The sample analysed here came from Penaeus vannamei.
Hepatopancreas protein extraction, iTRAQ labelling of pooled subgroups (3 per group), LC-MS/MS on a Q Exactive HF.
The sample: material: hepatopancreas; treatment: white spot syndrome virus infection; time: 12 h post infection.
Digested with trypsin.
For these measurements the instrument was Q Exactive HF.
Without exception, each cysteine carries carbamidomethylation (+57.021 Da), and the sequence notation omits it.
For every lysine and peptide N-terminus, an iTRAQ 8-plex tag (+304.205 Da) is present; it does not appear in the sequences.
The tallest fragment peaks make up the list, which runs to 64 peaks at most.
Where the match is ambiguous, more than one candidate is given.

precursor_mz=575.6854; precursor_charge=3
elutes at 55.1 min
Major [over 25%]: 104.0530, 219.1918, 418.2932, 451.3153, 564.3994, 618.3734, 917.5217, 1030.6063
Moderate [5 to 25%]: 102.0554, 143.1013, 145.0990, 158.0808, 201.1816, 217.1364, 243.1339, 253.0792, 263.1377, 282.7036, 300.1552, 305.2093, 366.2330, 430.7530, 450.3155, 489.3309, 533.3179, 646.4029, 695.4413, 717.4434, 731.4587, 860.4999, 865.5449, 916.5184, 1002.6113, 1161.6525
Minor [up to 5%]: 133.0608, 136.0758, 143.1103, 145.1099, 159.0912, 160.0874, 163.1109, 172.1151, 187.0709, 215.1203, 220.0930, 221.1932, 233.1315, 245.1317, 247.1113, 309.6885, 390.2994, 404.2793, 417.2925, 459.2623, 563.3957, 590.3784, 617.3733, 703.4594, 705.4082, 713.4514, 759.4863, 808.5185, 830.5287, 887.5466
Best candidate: IAELEGLMIK
Match confidence: 99%
Theoretical neutral mass: 1724.0368 Da; Precursor mass error: -1.4 ppm; Intensity explained: 70%; Backbone bonds with an ion: 9 of 9; Observed mass: 1724.034 Da; Order not shown by the fragments: none
Annotated peaks:
y(1)+	451.32
b(6)+	917.52
y(2)+	564.40
b(3)+	618.37
b(1)+	418.29
b(7)+	1030.61
imm M	104.05
y(3)+	695.44
b(4)+	731.46
b(2)+	489.33
internal LM-CO	217.14
tag ion	305.21
imm E	102.06
b(5)+	860.50
a(7)+	1002.61
internal EL	243.13
internal LEG	300.16
y(2)++	282.70
y(5)+	865.54
b(8)+	1161.65
internal EG	187.07
a(1)+	390.30
a(4)+	703.46
internal LM	245.13
a(3)+	590.38
b(4)-H2O+	713.45
y(4)+	808.52